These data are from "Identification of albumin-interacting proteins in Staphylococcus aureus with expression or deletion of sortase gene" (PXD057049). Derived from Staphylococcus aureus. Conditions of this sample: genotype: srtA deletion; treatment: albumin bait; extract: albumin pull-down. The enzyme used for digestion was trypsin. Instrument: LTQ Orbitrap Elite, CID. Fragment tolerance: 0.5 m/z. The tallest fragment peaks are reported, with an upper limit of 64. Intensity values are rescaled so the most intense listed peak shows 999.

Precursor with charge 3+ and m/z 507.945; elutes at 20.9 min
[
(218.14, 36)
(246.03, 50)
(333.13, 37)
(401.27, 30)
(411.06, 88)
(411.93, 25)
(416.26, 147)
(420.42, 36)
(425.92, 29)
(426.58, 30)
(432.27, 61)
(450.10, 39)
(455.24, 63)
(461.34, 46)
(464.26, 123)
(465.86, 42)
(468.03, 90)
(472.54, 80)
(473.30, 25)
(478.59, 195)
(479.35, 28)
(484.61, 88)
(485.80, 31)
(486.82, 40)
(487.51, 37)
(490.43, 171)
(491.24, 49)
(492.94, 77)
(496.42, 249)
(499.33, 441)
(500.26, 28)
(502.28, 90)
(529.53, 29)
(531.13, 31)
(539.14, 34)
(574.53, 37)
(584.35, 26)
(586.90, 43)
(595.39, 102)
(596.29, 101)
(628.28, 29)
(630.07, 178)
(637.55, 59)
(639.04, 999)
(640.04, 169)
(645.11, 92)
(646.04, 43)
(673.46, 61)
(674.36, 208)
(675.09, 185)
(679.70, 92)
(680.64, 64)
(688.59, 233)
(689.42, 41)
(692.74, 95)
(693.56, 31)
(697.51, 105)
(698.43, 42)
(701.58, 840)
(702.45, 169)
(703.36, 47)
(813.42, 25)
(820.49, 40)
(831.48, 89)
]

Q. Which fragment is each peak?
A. 673.46 -> y6, 820.49 -> y7, 411.06 -> y7²⁺, 595.39 -> y10²⁺, 639.04 -> y11²⁺, 674.36 -> y12²⁺, 246.03 -> b2, 333.13 -> b3, 688.59 -> b12²⁺, 630.07 -> y11-H2O²⁺, 831.48 -> b7-H2O, 218.14 -> a2, 502.28 -> p-H2O³⁺

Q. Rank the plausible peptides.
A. C[Propionamide]ASIQKFGERALK (confidence 0.90)